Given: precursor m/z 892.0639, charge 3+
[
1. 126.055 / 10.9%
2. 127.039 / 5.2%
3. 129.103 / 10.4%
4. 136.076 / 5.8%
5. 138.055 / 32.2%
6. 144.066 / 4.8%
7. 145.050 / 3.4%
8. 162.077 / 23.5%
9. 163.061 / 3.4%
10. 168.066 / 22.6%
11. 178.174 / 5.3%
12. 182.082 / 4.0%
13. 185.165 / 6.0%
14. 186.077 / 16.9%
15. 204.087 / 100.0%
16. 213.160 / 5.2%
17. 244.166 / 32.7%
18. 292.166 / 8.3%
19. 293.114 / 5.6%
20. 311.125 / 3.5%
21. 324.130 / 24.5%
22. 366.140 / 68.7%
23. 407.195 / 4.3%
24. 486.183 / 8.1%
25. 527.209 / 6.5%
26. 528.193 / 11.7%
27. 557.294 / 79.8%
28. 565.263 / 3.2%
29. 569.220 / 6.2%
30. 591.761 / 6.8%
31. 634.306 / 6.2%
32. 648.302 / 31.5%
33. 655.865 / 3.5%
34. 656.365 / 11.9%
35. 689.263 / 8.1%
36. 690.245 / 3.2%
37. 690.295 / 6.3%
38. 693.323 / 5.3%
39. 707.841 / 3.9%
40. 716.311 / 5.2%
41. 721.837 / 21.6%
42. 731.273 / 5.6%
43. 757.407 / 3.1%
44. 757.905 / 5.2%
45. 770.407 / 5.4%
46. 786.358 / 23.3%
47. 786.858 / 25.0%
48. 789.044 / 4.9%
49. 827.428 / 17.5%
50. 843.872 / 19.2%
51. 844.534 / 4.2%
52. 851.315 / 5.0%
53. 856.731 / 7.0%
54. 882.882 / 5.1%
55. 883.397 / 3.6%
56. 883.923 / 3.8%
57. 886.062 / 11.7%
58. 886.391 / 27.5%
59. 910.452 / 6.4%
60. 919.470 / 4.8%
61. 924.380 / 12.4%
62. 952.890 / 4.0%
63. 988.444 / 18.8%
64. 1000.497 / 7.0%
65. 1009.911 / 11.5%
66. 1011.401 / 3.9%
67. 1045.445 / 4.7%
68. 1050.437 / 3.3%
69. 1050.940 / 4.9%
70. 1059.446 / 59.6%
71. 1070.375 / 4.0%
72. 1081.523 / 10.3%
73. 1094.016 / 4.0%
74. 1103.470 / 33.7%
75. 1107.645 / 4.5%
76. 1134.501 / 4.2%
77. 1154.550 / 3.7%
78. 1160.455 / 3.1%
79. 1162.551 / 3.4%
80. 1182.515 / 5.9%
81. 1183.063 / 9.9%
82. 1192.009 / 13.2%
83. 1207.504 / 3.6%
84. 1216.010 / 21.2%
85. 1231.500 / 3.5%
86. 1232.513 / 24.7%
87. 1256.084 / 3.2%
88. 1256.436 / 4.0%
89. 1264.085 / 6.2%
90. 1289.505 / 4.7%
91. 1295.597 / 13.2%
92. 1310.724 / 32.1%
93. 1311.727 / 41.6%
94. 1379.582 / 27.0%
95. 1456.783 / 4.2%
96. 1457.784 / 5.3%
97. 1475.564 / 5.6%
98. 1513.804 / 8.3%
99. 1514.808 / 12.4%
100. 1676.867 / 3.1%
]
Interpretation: unidentified
Measured neutral mass: 2673.170 Da

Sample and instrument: Protein cleavage by trypsin. Instrument: Orbitrap Fusion Lumos (fragmentation by HCD).